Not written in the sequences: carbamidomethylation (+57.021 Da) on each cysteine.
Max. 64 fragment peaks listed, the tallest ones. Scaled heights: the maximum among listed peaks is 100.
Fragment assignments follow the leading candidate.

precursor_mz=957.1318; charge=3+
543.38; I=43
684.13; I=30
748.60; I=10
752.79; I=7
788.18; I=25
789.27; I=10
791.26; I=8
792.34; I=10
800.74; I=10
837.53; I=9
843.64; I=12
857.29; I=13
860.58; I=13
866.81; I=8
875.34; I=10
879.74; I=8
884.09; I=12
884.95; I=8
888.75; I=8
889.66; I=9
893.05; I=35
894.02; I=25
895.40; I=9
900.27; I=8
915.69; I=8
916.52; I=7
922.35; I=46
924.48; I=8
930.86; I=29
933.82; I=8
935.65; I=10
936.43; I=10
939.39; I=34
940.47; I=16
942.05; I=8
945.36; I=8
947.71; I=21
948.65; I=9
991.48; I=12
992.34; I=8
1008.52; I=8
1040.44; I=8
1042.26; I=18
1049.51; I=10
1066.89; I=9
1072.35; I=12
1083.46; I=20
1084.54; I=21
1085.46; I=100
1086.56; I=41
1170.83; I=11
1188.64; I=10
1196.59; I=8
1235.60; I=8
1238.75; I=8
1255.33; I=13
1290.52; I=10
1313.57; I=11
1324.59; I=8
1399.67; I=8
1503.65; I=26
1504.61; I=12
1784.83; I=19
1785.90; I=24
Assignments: 543.38 y10++, 684.13 y13++, 748.60 y14++, 752.79 b12++, 791.26 b7+, 800.74 b13++, 857.29 b14++, 884.09 b15-H2O++, 893.05 b15++, 936.43 b8-H2O+, 991.48 b17++, 1040.44 y18++, 1083.46 b9+, 1085.46 y10+, 1086.56 y10+ isotope, 1170.83 y20++, 1503.65 b12+, 1504.61 b12+ isotope, 1784.83 b15+, 1785.90 b15+ isotope
Candidates:
- SLTVENFYEQYEPLAPVTPSEAEQK (prob. 0.90)
Molecular formula: C129H193N29O45 | Explained intensity: 45% | Backbone bonds with an ion: 9 of 24 | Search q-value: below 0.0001 | Residues the ladder does not order: S1-E5, N6-F7, Y8-E9, Q10-Y11, P16-V17, T18-K25

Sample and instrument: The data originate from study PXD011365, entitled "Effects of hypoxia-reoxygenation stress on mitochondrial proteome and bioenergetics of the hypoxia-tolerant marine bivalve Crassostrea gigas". The biological source of the sample is Magallana gigas. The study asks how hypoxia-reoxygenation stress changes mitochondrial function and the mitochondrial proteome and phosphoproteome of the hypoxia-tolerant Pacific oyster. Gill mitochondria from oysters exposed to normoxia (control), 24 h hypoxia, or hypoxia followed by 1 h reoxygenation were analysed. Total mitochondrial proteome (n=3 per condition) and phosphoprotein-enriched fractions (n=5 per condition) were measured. The sample: material: gill mitochondria; extract: phosphoprotein-enriched mitochondrial proteins. Protein digestion was performed with trypsin. Fragment tolerance: 0.5 m/z.